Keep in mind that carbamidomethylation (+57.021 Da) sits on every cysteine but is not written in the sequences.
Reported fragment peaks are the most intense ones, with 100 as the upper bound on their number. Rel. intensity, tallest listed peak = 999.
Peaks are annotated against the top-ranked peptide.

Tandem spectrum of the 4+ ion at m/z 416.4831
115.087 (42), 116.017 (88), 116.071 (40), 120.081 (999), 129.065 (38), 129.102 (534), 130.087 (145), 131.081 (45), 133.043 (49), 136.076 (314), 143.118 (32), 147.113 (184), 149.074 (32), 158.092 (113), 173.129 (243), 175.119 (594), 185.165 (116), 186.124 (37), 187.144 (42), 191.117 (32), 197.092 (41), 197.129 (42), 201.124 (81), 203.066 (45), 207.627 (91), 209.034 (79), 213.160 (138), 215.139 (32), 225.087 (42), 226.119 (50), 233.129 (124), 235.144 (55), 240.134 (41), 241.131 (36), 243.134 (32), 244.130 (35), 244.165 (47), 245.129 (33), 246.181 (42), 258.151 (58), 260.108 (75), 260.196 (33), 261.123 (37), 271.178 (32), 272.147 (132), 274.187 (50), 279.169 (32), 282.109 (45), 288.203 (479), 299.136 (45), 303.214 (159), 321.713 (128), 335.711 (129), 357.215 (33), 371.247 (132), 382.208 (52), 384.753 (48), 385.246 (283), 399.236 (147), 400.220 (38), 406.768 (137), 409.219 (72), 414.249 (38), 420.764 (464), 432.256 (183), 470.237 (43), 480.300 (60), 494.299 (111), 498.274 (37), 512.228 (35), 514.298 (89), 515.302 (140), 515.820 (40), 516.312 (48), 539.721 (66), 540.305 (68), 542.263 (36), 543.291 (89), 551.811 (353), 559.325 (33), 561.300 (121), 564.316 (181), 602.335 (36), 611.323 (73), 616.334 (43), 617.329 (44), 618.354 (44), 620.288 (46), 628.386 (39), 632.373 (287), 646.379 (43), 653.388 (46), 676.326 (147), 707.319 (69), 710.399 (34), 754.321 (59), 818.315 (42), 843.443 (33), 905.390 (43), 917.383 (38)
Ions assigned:
  120.081 Imm-F
  175.119 y(1)
  420.764 b(7)++
  551.811 b(9)++
  385.246 b(6)++
  432.256 y(3)
  303.214 y(2)
  676.326 y(5)
  272.147 y(4)-H2O++
  335.711 b(5)++
  561.300 y(4)
  158.092 y(1)-NH3
  494.299 b(8)++
  207.627 y(3)-H2O++
  543.291 y(4)-H2O
  540.305 b(4)-NH3
  653.388 b(5)-NH3
  616.334 b(10)++
  414.249 y(3)-H2O
  279.169 b(4)++
Assignment: RRPFIVAFDEEKR - high
Error: +1.9 ppm
Backbone bonds with an ion: 9 of 12
Protein's organism: Trichuris suis
Measured neutral mass: 1661.903 Da
Order not fixed by the main ion series: R1-F4

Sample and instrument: Sample origin: Trichuris suis. Proteolytic enzyme: trypsin. Spectrometer: Q Exactive.